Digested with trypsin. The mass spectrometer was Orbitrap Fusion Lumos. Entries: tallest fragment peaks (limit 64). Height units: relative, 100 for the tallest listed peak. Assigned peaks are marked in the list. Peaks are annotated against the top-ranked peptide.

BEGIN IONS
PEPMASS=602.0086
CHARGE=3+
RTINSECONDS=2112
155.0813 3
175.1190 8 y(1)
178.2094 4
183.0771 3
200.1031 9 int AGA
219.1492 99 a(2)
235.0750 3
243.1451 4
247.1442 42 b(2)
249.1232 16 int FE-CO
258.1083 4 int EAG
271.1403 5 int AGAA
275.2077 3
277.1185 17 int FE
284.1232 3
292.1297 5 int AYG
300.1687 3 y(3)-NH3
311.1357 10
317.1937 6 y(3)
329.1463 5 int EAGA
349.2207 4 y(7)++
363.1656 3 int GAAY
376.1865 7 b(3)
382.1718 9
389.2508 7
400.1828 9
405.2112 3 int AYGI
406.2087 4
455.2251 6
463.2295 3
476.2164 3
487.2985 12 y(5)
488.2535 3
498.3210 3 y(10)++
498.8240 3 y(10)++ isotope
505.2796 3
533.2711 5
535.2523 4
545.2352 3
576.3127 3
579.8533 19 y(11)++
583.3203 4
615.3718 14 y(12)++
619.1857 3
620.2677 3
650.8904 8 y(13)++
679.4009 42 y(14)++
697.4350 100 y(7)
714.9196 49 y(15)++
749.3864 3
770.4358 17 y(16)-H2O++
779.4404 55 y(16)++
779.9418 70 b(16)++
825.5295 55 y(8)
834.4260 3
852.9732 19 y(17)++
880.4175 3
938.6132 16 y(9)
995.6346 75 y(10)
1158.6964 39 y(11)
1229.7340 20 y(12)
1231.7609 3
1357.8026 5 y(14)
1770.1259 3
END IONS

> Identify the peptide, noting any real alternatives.
VFEAGAAYGIKPIGLAAR
P(correct): 99%
Could also be: none

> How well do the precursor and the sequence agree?
The calculated m/z comes out at 602.0087, for an error of -0.2 ppm.

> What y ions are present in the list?
y1, y3, y5, y7, y8, y9, y10, y11, y12, y13, y14, y15, y16 and y17.

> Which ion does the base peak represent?
The signal at m/z 697.4350 is annotated y(7): the last 7 residues (PIGLAAR), charge 1+.

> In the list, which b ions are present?
b2, b3 and b16.